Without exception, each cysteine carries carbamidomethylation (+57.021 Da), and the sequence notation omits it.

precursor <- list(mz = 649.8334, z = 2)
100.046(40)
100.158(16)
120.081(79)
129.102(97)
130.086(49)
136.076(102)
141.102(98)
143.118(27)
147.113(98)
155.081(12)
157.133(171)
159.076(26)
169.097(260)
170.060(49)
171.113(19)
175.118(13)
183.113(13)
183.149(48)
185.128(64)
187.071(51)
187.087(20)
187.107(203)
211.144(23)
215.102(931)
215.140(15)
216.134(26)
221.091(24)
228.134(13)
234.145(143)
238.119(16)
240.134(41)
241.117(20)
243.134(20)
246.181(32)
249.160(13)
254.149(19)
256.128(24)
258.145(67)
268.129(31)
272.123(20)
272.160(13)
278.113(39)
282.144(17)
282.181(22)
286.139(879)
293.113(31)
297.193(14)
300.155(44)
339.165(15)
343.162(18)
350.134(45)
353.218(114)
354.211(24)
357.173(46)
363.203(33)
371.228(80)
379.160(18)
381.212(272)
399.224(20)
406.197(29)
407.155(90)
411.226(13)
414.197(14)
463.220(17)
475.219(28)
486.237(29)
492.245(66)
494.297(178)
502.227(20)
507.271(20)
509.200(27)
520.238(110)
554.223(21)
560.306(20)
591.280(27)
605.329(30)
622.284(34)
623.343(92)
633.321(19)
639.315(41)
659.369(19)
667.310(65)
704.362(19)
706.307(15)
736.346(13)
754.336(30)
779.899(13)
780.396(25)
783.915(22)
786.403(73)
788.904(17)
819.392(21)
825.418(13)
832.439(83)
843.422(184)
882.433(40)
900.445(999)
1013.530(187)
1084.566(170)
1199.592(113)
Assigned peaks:
F immonium	120.081
y1-H2O	129.102
y1-NH3	130.086
Y immonium	136.076
int(LG-CO)	143.118
y1	147.113
int(AL-CO)	157.133
int(DA-CO)	159.076
int(LG)	171.113
int(AL)	185.128
int(DA)	187.071
a2	187.107
b2	215.102
int(EL-CO)	215.140
y2-H2O	216.134
int(GY)	221.091
int(LGG)	228.134
y2	234.145
int(EL)	243.134
a3	258.145
b3-H2O	268.129
int(GGY)	278.113
b3	286.139
int(YE)	293.113
int(DAL)	300.155
int(GYE)	350.134
y3-H2O	363.203
a4	371.228
y3	381.212
b4	399.224
int(YEL)	406.197
int(GGYE)	407.155
int(GYEL)	463.220
y4	494.297
y9++	507.271
y5-H2O	605.329
y5	623.343
y6	786.403
y7-H2O	825.418
y7	843.422
y8-H2O	882.433
y8	900.445
y9	1013.530
y10	1084.566
y11	1199.592
Assignment: VDALGGYELFSK, probability 99%
Calculated monoisotopic mass: 1297.6554 Da
Bond coverage: 11 of 11
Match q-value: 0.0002
Organism: Segatella baroniae
Neutral mass: 1297.652 Da

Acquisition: The sample is from Segatella baroniae B14. The sample: strain: B14; material: cells; medium: M2-B. The sample was digested using trypsin. How were the spectra acquired? On Q Exactive HF, using HCD.